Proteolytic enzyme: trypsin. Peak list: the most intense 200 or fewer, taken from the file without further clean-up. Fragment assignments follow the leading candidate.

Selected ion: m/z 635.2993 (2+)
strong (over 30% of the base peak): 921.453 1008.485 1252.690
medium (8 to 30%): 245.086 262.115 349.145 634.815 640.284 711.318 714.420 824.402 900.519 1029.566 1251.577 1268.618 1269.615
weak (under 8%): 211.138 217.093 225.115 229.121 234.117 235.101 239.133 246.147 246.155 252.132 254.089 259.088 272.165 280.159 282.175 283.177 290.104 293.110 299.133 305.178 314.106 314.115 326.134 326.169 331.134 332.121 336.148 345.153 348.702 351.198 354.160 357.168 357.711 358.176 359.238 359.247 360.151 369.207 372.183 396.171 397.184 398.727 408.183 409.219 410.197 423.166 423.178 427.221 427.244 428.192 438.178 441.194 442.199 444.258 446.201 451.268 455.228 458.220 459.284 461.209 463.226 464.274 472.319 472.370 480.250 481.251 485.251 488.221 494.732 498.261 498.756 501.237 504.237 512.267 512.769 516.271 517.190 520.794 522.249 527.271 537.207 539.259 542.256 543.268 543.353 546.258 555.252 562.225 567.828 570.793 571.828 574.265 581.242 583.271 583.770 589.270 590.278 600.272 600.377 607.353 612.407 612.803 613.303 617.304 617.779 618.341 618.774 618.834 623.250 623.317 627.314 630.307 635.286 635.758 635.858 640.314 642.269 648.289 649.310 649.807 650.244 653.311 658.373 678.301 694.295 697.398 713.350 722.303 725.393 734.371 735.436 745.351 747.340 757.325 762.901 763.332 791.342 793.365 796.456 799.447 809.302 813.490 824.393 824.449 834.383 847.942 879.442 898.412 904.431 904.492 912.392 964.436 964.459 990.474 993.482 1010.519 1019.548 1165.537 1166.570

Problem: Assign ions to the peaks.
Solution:
| m/z | ion |
|---|---|
| 246.16 | y(2) |
| 409.22 | y(3) |
| 480.25 | y(4) |
| 640.28 | y(5) |
| 711.32 | y(6) |
| 824.40 | y(7) |
| 921.45 | y(8) |
| 1008.49 | y(9) |
| 262.12 | b(2) |
| 349.15 | b(3) |
| 446.20 | b(4) |
| 463.23 | y(4)-NH3 |
| 623.25 | y(5)-NH3 |
| 694.30 | y(6)-NH3 |
| 904.43 | y(8)-NH3 |
| 990.47 | y(9)-H2O |
| 245.09 | b(2)-NH3 |
| 331.13 | b(3)-H2O |
| 332.12 | b(3)-NH3 |
| 428.19 | b(4)-H2O |
| 542.26 | b(5)-NH3 |
| 345.15 | int(LAC(cam)) |

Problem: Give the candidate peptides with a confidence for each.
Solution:
#1 NFSPLAC(cam)AYAR (secure)
Probably mixed in: QIESVNGALALR (2+), giving y(3) 359.24, b(4) 458.22, y(4) 472.32, y(5) 543.35, y(6) 600.38, y(7) 714.42, y(8) 813.49, y(9) 900.52, y(10) 1029.57